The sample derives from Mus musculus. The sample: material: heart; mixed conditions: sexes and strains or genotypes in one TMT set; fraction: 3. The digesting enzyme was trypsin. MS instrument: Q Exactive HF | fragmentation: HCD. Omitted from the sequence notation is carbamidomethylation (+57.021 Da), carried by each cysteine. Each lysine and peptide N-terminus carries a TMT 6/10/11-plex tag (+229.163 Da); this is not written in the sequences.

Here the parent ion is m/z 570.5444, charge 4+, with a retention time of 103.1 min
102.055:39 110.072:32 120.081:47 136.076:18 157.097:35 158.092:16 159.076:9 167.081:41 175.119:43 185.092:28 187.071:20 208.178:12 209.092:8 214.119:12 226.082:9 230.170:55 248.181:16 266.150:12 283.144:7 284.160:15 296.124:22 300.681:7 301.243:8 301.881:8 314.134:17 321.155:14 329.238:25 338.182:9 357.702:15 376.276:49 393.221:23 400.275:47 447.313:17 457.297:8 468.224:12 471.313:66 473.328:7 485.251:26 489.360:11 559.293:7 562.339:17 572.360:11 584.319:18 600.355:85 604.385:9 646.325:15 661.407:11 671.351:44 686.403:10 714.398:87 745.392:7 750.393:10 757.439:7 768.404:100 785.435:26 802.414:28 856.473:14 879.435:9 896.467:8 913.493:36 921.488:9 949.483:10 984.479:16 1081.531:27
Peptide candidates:
- VAAENAAGVGEPSEPSVFYR | secure, 99%
Theoretical neutral mass: 2278.1433 Da; Backbone bonds with an ion: 16 of 19; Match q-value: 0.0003; Source protein: Titin (Ttn, A2ASS6); Protein positions: 26765-26784; Taxon: Mus musculus; Observed mass: 2278.148 Da; Residues the ladder does not order: V9-E11, S13-E14
Ion assignments:
102.055 39 immonium E
110.072 32 ?
120.081 47 immonium F
136.076 18 immonium Y
157.097 35 internal GV
158.092 16 y1-NH3
159.076 9 internal GE-CO
167.081 41 internal PS-H2O
175.119 43 y1
185.092 28 internal PS
187.071 20 internal GE
208.178 12 ?
209.092 8 ?
214.119 12 internal GVG
226.082 9 ?
230.170 55 whole tag
248.181 16 ?
266.150 12 internal PSV-H2O
283.144 7 ?
284.160 15 internal PSV
296.124 22 internal EPS-H2O
300.681 7 ?
301.243 8 a1
301.881 8 ?
314.134 17 internal EPS
321.155 14 y2-NH3
329.238 25 b1
338.182 9 y2
357.702 15 ?
376.276 49 ?
393.221 23 ?
400.275 47 b2
447.313 17 ?
457.297 8 ?
468.224 12 y3-NH3
471.313 66 b3
473.328 7 ?
485.251 26 y3
489.360 11 ?
559.293 7 ?
562.339 17 ?
572.360 11 a4
584.319 18 y4
600.355 85 b4
604.385 9 ?
646.325 15 ?
661.407 11 ?
671.351 44 y5
686.403 10 a5
714.398 87 b5
745.392 7 ?
750.393 10 y6-H2O
757.439 7 a6
768.404 100 y6
785.435 26 b6
802.414 28 ?
856.473 14 b7
879.435 9 y7-H2O
896.467 8 b8-NH3
913.493 36 b8
921.488 9 ?
949.483 10 ?
984.479 16 y8
1081.531 27 y9